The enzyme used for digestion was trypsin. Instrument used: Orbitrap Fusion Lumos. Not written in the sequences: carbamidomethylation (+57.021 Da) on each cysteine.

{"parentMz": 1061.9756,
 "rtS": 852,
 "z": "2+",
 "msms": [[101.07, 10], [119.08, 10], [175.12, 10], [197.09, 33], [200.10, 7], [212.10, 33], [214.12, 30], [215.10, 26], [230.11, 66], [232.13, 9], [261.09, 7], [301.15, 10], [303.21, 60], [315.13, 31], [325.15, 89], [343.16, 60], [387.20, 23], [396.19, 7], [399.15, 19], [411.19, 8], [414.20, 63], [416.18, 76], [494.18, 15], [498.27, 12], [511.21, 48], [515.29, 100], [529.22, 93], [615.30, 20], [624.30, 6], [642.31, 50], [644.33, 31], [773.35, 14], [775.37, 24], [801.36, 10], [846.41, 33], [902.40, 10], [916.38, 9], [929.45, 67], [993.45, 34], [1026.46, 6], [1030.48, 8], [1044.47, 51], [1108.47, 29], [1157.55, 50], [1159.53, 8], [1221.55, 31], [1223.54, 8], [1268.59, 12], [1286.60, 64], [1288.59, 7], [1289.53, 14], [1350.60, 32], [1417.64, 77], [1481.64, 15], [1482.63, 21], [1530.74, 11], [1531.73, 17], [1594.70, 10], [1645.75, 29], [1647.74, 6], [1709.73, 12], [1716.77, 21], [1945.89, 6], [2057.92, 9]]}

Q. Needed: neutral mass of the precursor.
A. Using (m/z − 1.00728) × 2, the mass is 2121.937 Da.

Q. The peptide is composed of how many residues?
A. The peptide has 18 residues.

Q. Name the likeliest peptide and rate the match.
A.
1. [+42.0106]-ATQADLMELDM[+15.9949]AMEPDRK (0.99)

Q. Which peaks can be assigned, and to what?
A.
imm Q: 101.07
b2-H2O: 197.09
QA internal: 200.10
TQ-H2O internal: 212.10
b2: 215.10
TQ internal: 230.11
ME internal: 261.09
TQA internal: 301.15
y2: 303.21
QAD internal: 315.13
b3-H2O: 325.15
b3: 343.16
b4-H2O: 396.19
b4: 414.20
TQAD internal: 416.18
y4-NH3: 498.27
b5-H2O: 511.21
y4: 515.29
b5: 529.22
b6-H2O: 624.30
b6: 642.31
y5: 644.33
b7: 773.35
y6: 775.37
y7: 846.41
b8: 902.40
y8-CH4SO: 929.45
y8: 993.45
y9-CH4SO: 1044.47
y9: 1108.47
y10-CH4SO: 1157.55
y10: 1221.55
y11-CH4SO: 1286.60
y11: 1350.60
y12-CH4SO: 1417.64
y12: 1481.64
y13: 1594.70
y14-CH4SO: 1645.75
y14: 1709.73
y17-CH4SO: 1945.89

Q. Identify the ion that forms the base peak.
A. The ion at m/z 515.29 is y4, corresponding to the last 4 residues (PDRK), charge 1+.

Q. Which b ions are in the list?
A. b2, b3, b4, b5, b6, b7 and b8.